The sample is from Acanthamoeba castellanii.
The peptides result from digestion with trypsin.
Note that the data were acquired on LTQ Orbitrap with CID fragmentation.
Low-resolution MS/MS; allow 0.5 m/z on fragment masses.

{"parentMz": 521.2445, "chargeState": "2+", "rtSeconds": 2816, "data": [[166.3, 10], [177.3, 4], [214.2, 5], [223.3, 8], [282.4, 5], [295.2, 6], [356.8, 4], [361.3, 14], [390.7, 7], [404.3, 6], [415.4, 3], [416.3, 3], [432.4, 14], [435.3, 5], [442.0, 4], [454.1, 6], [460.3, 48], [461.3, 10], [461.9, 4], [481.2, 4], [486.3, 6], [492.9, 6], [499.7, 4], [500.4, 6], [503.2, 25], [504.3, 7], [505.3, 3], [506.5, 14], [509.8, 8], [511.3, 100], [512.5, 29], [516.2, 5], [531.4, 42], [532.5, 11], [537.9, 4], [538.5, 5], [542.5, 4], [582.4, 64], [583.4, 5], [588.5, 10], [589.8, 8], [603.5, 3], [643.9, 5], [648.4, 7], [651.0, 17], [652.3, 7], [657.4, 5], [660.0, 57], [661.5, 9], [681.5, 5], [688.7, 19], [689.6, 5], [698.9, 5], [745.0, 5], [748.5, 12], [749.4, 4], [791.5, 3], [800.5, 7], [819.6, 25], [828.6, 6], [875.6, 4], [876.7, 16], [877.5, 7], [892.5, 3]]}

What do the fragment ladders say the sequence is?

The precursor at m/z 521.2445 with charge 2+ has a neutral mass of 1040.474 Da.

y series, read from the C-terminus, beginning at water plus a proton (19.018):
y1 166.3: +147.3 = F
y2 223.3: +57.0 = G
y? 511.3: +288.0 = possibly C(+57.02) + K/Q (order not shown)
y? 582.4: +71.1 = A
y? 681.5: +99.1 = V
y? 828.6: +147.1 = F
Going from the last y ion to the whole peptide (MH+): 212.9 = possibly G + R, or N + V (order not shown)

Here is the b series, read from the N-terminus and starting from a proton (1.007):
b? 214.2: +213.2 = possibly G + R, or N + V (order not shown)
b? 361.3: +147.1 = F
b? 460.3: +99.0 = V
b? 531.4: +71.1 = A
b? 588.5: +57.1 = G
b? 748.5: +160.0 = C(+57.02)
b? 819.6: +71.1 = A
b? 876.7: +57.1 = G
From the end of the b ladder to the whole peptide (MH+, less water): 146.8 = F

Together the steps give [213.2]FVAGC[+57.0215]AGF, with each open stretch written as its mass.

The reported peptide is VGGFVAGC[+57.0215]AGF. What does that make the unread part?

213.2 Da is VGG, whose residues add up to 213.111.
Total: 1040.475 Da calculated, 1040.474 Da from the precursor.

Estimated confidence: secure
Peaks accounted for:
166.3 → y(1)
214.2 → b(3)
223.3 → y(2)
361.3 → b(4)
432.4 → a(5)
460.3 → b(5)
461.3 → b(5) iso1
511.3 → y(5)
531.4 → b(6)
532.5 → b(6) iso1
582.4 → y(6)
583.4 → y(6) iso1
588.5 → b(7)
681.5 → y(7)
748.5 → b(8)
749.4 → b(8) iso1
819.6 → b(9)
828.6 → y(8)
876.7 → b(10)
877.5 → b(10) iso1